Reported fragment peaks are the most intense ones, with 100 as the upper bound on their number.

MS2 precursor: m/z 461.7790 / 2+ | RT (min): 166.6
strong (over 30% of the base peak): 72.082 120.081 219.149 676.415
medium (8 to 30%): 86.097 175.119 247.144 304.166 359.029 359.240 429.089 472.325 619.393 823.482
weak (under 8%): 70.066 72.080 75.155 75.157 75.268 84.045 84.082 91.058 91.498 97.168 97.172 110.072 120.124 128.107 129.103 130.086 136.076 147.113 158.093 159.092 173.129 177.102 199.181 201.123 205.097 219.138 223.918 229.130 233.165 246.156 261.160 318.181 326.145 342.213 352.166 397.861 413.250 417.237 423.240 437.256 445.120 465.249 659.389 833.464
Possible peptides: {"VFGFLIAR": "near certain, 99%"}
Chemical formula: C46H71N11O9 | Calculated mass: 921.5436 Da | Precursor error: -0.2 ppm | Matched intensity: 84% | Bond coverage: 7 of 7 | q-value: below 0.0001 | Protein match: Ubiquitin-protein ligase E3C (Dmel\CG3356, Q9W196) | Organism: Drosophila melanogaster | Stretches of unproven order: none
Interpreted peaks:
175.119 → y1
246.156 → y2
359.240 → y3
472.325 → y4
619.393 → y5
676.415 → y6
823.482 → y7
247.144 → b2
304.166 → b3
158.093 → y1-NH3
342.213 → y3-NH3
659.389 → b6-H2O
219.149 → a2
177.102 → internal FG-CO
205.097 → internal FG
233.165 → internal FL-CO
261.160 → internal FL
318.181 → internal GFL
352.166 → internal FGF
465.249 → internal FGFL
72.082 → Imm-V
86.097 → Imm-L/I
120.081 → Imm-F

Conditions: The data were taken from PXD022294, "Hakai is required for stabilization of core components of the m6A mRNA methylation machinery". Sample species: Drosophila melanogaster. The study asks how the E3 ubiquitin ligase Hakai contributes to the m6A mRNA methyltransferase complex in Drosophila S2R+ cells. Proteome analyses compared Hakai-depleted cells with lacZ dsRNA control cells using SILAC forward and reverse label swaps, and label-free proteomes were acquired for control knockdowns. Recorded for this sample: strain: S2R+; material: cells; genotype: control knockdown (lacZ dsRNA). The digestion used trypsin. Instrument = Q Exactive Plus; fragmentation = HCD.